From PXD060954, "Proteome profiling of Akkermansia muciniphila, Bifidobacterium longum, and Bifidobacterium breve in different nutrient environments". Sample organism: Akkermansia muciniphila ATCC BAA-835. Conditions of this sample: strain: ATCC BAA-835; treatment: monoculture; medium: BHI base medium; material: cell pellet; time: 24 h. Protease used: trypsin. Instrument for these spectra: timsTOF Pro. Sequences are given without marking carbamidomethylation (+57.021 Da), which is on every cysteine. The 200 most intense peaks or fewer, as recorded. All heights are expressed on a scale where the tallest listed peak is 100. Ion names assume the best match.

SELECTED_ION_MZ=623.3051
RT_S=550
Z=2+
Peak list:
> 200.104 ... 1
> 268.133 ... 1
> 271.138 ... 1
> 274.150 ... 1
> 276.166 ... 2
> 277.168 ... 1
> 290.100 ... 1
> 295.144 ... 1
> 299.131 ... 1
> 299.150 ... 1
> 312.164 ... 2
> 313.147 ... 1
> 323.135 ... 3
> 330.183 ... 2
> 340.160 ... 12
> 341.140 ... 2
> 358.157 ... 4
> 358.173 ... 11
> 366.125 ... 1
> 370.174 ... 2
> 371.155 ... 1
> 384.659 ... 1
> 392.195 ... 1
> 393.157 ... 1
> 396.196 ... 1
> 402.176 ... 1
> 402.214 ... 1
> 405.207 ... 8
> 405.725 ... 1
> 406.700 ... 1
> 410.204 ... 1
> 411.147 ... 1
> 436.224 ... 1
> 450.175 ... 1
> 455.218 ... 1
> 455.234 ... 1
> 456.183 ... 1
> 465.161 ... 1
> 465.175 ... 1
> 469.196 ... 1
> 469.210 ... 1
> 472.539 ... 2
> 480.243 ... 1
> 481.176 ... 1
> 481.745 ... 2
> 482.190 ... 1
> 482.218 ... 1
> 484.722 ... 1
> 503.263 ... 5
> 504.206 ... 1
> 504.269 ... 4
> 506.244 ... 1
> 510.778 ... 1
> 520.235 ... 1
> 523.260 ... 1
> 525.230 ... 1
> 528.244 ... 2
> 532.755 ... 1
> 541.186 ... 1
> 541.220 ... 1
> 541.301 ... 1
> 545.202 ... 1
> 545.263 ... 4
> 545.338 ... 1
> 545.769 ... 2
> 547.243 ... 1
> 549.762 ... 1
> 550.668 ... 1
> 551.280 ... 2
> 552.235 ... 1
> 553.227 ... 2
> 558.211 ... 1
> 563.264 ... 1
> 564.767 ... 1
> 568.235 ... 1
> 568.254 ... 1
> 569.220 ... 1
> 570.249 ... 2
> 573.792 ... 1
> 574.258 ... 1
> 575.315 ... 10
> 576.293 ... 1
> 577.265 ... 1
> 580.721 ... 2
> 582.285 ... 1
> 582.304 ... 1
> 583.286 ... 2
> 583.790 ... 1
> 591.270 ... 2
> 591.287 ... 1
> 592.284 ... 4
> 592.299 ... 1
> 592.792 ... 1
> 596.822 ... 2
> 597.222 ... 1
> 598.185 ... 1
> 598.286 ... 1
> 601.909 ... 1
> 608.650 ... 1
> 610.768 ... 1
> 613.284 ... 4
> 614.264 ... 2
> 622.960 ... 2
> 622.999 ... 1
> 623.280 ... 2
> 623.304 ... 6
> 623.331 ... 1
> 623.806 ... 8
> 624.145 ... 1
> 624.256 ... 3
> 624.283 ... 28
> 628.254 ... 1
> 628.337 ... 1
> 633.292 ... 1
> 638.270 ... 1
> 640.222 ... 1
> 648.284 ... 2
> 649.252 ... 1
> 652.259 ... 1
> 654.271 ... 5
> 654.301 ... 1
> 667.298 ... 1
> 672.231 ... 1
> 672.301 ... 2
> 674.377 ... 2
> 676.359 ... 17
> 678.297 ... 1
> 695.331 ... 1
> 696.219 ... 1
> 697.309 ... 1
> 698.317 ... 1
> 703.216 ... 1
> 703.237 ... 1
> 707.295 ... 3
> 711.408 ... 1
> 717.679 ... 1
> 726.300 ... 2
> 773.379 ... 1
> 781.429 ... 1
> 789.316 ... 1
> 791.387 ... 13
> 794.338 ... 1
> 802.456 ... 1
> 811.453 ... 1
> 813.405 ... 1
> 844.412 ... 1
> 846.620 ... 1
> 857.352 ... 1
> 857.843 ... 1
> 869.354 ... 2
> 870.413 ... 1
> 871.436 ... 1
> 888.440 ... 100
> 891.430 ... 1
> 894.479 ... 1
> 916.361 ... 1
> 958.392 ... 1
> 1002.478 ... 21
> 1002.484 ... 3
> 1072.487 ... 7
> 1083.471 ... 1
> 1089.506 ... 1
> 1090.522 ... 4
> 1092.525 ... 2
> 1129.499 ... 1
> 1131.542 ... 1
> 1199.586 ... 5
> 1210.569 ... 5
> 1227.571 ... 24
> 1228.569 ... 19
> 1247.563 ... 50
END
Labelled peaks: y2 = 276.17 | y3 = 405.21 | y5 = 575.32 | y6 = 676.36 | y7 = 791.39 | y7++ = 396.20 | y8 = 888.44 | y9 = 1002.48 | y10 = 1089.51 | y10++ = 545.26 | b4 = 358.17 | b5 = 455.22 | b6 = 570.25 | y7-H2O = 773.38 | y10-NH3 = 1072.49 | b4-H2O = 340.16 | b4-NH3 = 341.14 | b6-H2O = 552.24 | b6-NH3 = 553.23 | b7-NH3 = 654.27 | precursor++ = 623.30 | internal PDTAVE = 613.28 | y10++ isotope = 545.77 | precursor++ isotope = 623.81
Peptide call: GVSNPDTAVETR
Conf.: 0.99
Alternative assignments: -
Modified residues: none; Molecular formula: C50H84N16O21; Monoisotopic mass: 1244.5997 Da; Intensity explained: 40%; Taxon: Akkermansia muciniphila; Stretches of unproven order: G1-V2, A8-V9, T11-R12